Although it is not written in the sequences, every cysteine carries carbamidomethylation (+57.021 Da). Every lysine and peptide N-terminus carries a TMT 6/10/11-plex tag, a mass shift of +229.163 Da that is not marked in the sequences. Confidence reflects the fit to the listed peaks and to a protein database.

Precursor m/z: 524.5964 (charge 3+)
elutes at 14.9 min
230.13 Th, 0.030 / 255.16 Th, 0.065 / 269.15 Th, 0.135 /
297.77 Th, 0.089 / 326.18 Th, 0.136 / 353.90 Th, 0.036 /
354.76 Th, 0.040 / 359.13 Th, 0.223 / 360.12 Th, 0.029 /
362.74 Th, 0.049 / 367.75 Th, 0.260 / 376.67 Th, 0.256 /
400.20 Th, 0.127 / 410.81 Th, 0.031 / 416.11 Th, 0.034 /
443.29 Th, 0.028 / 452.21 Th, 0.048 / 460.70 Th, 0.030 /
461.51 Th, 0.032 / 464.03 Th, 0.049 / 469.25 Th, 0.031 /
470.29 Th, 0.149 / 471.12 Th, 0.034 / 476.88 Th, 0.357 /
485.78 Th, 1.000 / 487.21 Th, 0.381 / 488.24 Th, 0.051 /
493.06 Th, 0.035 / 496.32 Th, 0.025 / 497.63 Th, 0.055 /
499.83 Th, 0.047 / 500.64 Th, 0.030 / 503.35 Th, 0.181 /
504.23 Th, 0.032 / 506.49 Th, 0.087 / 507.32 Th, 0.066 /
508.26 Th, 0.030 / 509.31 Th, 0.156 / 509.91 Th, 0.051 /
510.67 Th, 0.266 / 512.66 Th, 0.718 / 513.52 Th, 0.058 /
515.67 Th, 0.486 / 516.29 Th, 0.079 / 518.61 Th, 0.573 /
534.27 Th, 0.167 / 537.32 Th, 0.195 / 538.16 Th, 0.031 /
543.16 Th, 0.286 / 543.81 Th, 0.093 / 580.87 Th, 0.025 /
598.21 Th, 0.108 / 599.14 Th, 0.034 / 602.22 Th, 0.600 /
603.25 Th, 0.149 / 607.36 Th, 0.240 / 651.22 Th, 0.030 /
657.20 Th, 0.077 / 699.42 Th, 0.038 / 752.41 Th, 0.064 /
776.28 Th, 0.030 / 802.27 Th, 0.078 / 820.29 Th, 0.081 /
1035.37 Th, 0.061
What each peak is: 359.13 y(3), 487.21 y(4), 602.22 y(5), 820.29 y(6), 410.81 y(6)²⁺, 1035.37 y(9), 400.20 b(2), 537.32 b(3), 269.15 b(3)²⁺, 297.77 b(4)²⁺, 326.18 b(5)²⁺, 752.41 b(6), 376.67 b(6)²⁺, 485.78 b(7)²⁺, 543.16 b(8)²⁺, 607.36 b(9)²⁺, 699.42 b(11)²⁺, 469.25 y(4)-H2O, 802.27 y(6)-H2O, 367.75 b(6)-H2O²⁺, 476.88 b(7)-H2O²⁺, 534.27 b(8)-H2O²⁺, 598.21 b(9)-H2O²⁺, 509.31 a(3) or y(9)-H2O²⁺, 360.12 y(3) isotope, 488.24 y(4) isotope, 538.16 b(3) isotope, 603.25 y(5) isotope
Peptide call: VAHGGTW(+31.99)DQPSR
How sure: very likely
PTMs: dioxidation on W7
Elemental formula: C64[13C]4H103N20[15N]O22
Backbone bonds with an ion: 9 of 11
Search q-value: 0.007
Organism: Mus musculus
Residues whose order the peaks leave open: V1-A2, P10-S11

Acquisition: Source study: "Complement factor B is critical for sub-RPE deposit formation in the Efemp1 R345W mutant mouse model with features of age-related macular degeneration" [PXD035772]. Species of origin: Mus musculus. Peptides were produced with trypsin as the protease. Acquired on Orbitrap Fusion Lumos with CID. Expect fragment mass errors of up to 0.5 m/z.